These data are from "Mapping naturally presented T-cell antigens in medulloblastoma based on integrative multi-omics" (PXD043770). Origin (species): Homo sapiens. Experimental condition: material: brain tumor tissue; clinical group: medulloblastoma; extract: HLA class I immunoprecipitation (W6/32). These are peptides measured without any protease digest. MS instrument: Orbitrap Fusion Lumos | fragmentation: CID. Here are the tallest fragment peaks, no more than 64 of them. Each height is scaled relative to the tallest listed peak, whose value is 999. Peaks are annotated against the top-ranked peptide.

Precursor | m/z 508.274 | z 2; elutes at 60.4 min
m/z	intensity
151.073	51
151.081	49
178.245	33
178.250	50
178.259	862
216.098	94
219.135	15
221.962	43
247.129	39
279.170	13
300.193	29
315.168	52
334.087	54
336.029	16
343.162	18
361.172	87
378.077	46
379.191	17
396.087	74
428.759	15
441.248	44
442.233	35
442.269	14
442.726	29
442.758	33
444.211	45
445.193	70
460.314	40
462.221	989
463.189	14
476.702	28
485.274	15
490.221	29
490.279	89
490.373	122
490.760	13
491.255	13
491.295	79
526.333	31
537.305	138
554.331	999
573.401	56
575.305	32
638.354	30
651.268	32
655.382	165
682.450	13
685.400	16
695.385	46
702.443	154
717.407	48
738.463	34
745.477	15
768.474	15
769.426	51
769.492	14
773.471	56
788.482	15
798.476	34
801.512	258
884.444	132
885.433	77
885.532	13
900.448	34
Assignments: 247.129 y2+ +DL, 361.172 y3+ +N, 462.221 y4+ +T, 575.305 y5+ +I, 441.248 b4+, 554.331 b5+ +I, 655.382 b6+ +T, 769.426 b7+ +N, 884.444 b8+ +D, 343.162 y3-H2O+, 444.211 y4-H2O+, 445.193 y4-NH3+, 537.305 b5-NH3+, 638.354 b6-NH3+, 526.333 a5+
Peptide call: VLNNITNDL (confidence 99%)
Mods: none | Molecular formula: C43H74N12O16 | Calculated monoisotopic mass: 1014.5346 Da | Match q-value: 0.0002 | Source protein: Macrophage scavenger receptor types I and II (MSR1, P21757) | Organism: Homo sapiens | Precursor neutral mass: 1014.533 Da | Stretches of unproven order: V1-N4
Likely also present: SQVEIKLSL, 2+, precursor 508.80. Ions: 216.098 b2+, 219.135 y2+, 315.168 b3+, 460.314 y4+, 573.401 y5+, 702.443 y6+, 798.476 b7+, 801.512 y7+